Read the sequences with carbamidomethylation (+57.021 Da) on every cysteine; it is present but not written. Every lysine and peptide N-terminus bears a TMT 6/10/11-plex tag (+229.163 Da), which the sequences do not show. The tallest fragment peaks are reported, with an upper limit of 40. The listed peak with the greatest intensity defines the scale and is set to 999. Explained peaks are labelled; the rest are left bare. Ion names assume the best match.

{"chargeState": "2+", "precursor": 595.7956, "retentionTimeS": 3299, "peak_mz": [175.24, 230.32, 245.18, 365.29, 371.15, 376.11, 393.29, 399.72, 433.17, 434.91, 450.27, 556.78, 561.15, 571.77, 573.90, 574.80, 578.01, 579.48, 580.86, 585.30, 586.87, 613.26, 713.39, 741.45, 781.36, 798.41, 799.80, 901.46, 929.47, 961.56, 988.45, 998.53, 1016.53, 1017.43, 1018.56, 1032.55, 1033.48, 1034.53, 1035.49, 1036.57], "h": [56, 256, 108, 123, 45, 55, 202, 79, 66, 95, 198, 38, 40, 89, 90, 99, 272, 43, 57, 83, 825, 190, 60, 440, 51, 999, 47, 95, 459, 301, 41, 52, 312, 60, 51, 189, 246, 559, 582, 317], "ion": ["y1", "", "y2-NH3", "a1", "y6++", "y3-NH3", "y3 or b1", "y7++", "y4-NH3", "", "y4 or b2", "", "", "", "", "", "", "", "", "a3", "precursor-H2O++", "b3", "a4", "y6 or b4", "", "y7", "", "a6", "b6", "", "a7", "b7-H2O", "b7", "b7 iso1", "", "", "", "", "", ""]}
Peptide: YGYQGMSR [near certain]
Modifications: only the fixed ones
Chemical formula: C49[13C]4H80N13[15N]O15S
Precursor mass error: +1.1 ppm
Cleavages seen: 5 of 7
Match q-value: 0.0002
Species: Paratrimastix pyriformis
Precursor neutral mass: 1189.577 Da

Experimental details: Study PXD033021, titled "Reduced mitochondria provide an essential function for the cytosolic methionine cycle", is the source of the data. Species: Paratrimastix pyriformis. Experimental condition: material: cells; tmt channels: differential centrifugation subcellular fractions (LOPIT). Cleaved with trypsin. Fragmentation was carried out by CID, with Orbitrap Fusion as the instrument. Expect fragment mass errors of up to 0.5 m/z.